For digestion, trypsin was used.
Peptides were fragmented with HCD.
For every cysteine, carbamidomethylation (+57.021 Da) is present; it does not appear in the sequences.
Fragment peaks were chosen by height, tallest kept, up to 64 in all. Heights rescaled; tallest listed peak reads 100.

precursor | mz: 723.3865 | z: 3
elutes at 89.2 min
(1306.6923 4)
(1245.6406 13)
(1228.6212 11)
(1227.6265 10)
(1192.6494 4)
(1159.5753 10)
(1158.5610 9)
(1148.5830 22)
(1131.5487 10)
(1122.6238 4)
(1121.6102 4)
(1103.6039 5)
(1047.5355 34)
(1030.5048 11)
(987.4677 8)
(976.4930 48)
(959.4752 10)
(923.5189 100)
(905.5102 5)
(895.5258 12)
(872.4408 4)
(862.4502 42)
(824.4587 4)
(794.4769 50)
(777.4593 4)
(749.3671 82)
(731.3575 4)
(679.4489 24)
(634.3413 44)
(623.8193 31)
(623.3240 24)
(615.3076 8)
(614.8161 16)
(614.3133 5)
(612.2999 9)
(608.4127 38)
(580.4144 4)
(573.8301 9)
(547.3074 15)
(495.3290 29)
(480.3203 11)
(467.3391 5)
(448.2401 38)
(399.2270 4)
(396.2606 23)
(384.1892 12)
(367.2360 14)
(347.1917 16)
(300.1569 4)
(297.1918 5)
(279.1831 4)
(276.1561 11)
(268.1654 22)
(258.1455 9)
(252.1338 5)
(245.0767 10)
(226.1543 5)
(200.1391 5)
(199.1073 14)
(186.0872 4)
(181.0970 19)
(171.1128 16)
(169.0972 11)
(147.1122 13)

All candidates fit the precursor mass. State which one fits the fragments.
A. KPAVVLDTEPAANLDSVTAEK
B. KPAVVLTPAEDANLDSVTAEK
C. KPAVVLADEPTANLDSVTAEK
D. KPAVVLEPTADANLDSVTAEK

Candidate C: KPAVVLADEPTANLDSVTAEK.

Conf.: very high
Fragment annotation: 147.11 y1, 169.10 internal PA, 171.11 internal AV, 181.10 internal PT-H2O, 186.09 internal AN, 199.11 internal PT, 226.15 b2, 245.08 internal DE, 258.15 y2-H2O, 268.17 internal PAV, 276.16 y2, 279.18 b3-H2O, 297.19 b3, 300.16 internal LAD, 347.19 y3, 367.24 internal PAVV, 384.19 internal PTAN, 396.26 b4, 448.24 y4, 480.32 internal PAVVL, 495.33 b5, 547.31 y5, 580.41 a6, 608.41 b6, 612.30 internal PTANLD, 614.31 y12-H2O++, 623.32 y12++, 634.34 y6, 679.45 b7, 731.36 y7-H2O, 749.37 y7, 794.48 b8, 862.45 y8, 895.53 a9, 905.51 b9-H2O, 923.52 b9, 959.48 y9-NH3, 976.49 y9, 1030.50 y10-NH3, 1047.54 y10, 1103.60 b11-H2O, 1121.61 b11, 1131.55 y11-NH3, 1148.58 y11, 1192.65 b12, 1227.63 y12-H2O, 1228.62 y12-H2O isotope, 1245.64 y12, 1306.69 b13